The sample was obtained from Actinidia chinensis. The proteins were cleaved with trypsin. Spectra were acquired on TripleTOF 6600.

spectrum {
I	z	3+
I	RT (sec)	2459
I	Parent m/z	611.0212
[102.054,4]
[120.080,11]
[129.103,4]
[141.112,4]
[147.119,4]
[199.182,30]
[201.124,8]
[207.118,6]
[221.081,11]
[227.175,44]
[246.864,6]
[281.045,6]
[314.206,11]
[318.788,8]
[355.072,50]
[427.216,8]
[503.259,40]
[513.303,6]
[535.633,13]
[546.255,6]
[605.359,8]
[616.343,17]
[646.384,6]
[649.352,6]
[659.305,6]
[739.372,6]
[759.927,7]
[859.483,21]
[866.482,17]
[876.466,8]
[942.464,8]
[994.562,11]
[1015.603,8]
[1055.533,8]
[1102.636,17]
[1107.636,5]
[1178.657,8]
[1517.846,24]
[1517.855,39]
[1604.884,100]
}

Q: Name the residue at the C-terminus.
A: Residue: lysine (K).

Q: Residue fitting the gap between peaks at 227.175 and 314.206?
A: With a residue mass of 87.032, serine (S) matches the gap of 87.031.

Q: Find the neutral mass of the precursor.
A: By the relation M = (m/z − 1.00728) × 3, M is 1830.042 Da.

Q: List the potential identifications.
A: ILSPELAIQHILPC(+57.02)VK
Posterior probability: 99%
Other contenders: none

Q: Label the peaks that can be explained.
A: 503.259 is y4, 616.343 is y5, 866.482 is y7, 994.562 is y8, 1107.636 is y9, 1178.657 is y10, 646.384 is y11++, 1517.855 is y13, 1604.884 is y14, 535.633 is y14+++, 859.483 is y15++, 227.175 is b2, 314.206 is b3, 1102.636 is b10, 129.103 is y1-H2O, 199.182 is a2, 201.124 is int(LS), 427.216 is int(LSPE), 102.054 is imm. E